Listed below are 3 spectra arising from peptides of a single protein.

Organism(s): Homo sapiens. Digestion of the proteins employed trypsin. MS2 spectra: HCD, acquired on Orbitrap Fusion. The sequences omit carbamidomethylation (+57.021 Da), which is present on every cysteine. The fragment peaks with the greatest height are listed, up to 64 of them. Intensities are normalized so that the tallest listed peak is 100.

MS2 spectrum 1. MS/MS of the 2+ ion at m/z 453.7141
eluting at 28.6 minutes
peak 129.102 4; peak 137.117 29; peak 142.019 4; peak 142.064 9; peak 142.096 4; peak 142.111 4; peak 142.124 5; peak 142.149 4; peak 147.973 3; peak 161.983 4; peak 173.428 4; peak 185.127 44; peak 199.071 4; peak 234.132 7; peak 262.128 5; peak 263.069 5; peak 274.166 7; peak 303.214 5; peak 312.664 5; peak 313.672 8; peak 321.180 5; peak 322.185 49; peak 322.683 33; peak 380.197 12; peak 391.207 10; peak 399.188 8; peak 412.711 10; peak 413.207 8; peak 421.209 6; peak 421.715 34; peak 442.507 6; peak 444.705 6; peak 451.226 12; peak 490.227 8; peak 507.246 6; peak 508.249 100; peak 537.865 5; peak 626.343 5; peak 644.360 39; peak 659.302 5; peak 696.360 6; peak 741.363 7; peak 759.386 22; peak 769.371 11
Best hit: M(ox)DK(+8)GEHR(+10)
P(correct): 99%
Lower-ranked matches: none in contention
Annotation:
mz,ion
185.13,y1
322.19,y2
451.23,y3
508.25,y4
644.36,y5
322.68,y5^2+
759.39,y6
380.20,y6^2+
263.07,b2
626.34,y5-H2O
199.07,b2-CH4SO
421.72,parent-CH4SO^2+
444.71,parent-H2O^2+

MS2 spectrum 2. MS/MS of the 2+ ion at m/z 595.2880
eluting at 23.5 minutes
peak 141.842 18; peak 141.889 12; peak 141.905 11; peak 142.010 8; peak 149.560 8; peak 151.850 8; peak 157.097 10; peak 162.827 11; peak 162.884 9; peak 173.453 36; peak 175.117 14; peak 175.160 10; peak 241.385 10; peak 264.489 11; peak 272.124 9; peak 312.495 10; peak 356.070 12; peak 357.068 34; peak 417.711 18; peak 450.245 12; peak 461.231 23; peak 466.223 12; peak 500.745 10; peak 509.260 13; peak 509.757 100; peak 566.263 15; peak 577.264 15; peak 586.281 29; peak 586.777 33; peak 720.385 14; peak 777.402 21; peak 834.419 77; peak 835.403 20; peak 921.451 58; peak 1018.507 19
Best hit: GNPSGGGNVQHR(+10)
P(correct): 99%
Lower-ranked matches: none in contention
Annotation:
mz,ion
450.25,y3
720.39,y6
777.40,y7
834.42,y8
417.71,y8^2+
921.45,y9
461.23,y9^2+
1018.51,y10
509.76,y10^2+
500.75,y10-H2O^2+
586.28,parent-H2O^2+
586.78,parent-NH3^2+

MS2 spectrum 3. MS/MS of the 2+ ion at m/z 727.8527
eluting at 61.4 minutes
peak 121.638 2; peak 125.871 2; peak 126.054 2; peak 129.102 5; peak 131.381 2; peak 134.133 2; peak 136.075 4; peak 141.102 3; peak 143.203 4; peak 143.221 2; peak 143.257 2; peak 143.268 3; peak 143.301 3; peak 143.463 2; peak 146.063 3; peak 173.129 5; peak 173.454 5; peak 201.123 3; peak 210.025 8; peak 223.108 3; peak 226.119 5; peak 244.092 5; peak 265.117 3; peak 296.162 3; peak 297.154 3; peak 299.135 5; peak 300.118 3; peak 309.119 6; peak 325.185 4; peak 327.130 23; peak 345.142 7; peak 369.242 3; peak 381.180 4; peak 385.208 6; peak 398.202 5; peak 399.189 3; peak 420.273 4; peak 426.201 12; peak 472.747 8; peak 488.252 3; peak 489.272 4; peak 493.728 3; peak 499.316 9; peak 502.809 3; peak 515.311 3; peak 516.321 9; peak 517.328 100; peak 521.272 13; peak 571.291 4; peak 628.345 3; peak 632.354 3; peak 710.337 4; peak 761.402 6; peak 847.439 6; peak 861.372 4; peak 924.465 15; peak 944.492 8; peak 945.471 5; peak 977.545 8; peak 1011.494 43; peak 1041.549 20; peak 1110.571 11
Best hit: GDATVSYEDPPTAK(+4)
P(correct): 99%
Lower-ranked matches: none in contention
Annotation:
mz,ion
420.27,y4
517.33,y5
632.35,y6
761.40,y7
924.47,y8
1011.49,y9
1110.57,y10
244.09,b3
345.14,b4
499.32,y5-H2O
327.13,b4-H2O
426.20,b5-H2O
173.13,int(TV-CO)
201.12,int(TV)
296.16,int(PPT)
136.08,imm Y

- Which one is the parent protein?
  RNA-binding protein EWS (EWSR1, Q01844).

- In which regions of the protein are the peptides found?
  GDATVSYEDPPTAK (411-424), GNPSGGGNVQHR (507-518), MDKGEHR (642-648).

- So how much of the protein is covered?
  33 of 656 amino acid residues (5%).